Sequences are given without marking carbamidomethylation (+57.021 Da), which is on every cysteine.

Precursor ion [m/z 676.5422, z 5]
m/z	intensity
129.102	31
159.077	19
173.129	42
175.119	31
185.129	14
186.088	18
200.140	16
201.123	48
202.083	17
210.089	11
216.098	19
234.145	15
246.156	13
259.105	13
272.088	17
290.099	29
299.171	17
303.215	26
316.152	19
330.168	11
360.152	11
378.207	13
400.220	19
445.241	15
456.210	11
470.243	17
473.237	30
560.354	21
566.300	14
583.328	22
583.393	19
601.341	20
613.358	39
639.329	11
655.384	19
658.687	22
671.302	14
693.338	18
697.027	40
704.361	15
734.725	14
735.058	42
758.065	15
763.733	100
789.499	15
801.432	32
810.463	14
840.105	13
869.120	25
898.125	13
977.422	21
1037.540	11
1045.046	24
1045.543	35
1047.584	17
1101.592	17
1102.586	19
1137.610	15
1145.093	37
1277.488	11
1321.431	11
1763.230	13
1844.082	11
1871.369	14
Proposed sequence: TGSNISGASSDISLDEQYKHQLEETKKEKR
Confidence: 0.90
Also possible: -
Theoretical neutral mass: 3377.6699 Da
Mass error: +1.4 ppm
Share of listed intensity explained: 48%
Bonds covered: 13 of 29
From protein: Oxysterol-binding protein 1 (OSBP, P22059)
Organism: Homo sapiens
Neutral mass: 3377.675 Da
Fragment assignments: 159.08 is b2, 175.12 is y1, 216.10 is int. SGA, 259.11 is int. GSN, 272.09 is int. SSD-18, 290.10 is int. SSD, 303.22 is y2, 316.15 is int. SDI, 360.15 is b4, 445.24 is a5, 456.21 is b5-17, 473.24 is b5, 560.35 is y4, 658.69 is y15^3, 671.30 is b8-17, 697.03 is y16^3, 734.73 is y17^3, 763.73 is y18^3, 789.50 is y6, 801.43 is y19^3, 977.42 is b11, 1045.05 is y16^2, 1045.54 is y16^2 13C, 1047.58 is y8, 1101.59 is y17^2, 1145.09 is y18^2

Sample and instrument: The sample comes from Homo sapiens. Sample conditions: clinical group: histologically normal; time: fetal; material: ovary; extract: basic reversed-phase peptide fractionation; method: basic reversed-phase fractionation, LTQ Orbitrap Elite; fraction: 15. Peptides were produced with trypsin as the protease. Peptide fragmentation: HCD.